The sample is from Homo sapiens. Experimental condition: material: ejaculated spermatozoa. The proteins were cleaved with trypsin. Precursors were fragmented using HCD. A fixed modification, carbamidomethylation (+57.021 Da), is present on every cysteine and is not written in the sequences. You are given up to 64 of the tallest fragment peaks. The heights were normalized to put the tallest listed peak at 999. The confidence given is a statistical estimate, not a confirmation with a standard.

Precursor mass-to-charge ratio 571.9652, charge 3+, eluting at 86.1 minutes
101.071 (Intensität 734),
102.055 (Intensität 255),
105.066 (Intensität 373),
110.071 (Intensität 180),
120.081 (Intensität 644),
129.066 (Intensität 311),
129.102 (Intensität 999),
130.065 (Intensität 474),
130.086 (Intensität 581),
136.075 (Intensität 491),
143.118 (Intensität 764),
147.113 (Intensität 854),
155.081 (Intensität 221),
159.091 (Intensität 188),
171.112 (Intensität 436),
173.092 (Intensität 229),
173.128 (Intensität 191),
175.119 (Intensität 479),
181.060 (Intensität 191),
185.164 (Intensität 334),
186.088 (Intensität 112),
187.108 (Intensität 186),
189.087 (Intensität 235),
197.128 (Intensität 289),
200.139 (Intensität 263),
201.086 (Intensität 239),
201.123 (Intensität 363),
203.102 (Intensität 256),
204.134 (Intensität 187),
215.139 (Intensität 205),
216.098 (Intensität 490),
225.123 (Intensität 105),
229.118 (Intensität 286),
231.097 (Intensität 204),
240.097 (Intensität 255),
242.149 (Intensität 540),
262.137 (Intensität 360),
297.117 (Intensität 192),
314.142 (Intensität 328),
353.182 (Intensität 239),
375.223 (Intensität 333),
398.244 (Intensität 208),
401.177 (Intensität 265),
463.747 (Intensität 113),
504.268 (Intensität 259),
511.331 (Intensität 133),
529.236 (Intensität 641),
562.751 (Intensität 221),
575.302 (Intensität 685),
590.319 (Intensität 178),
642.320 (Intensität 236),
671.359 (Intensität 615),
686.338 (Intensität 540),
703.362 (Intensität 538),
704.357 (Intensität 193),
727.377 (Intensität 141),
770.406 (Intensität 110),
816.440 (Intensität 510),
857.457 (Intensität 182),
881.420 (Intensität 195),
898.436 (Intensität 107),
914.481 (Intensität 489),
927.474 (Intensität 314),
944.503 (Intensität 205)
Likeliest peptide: SQGQQLQQLQAELDK
Conf.: high
Modifications: none; Measured neutral mass: 1712.874 Da
Ion assignments: 147.113 is y1, 262.137 is y2, 375.223 is y3, 504.268 is y4, 575.302 is y5, 703.362 is y6, 816.440 is y7, 944.503 is y8, 216.098 is b2, 401.177 is b4, 529.236 is b5, 642.320 is b6, 898.436 is b8, 129.102 is y1-H2O, 130.086 is y1-NH3, 686.338 is y6-NH3, 927.474 is y8-NH3, 463.747 is y8-H2O++, 101.071 is Imm-Q, 102.055 is Imm-E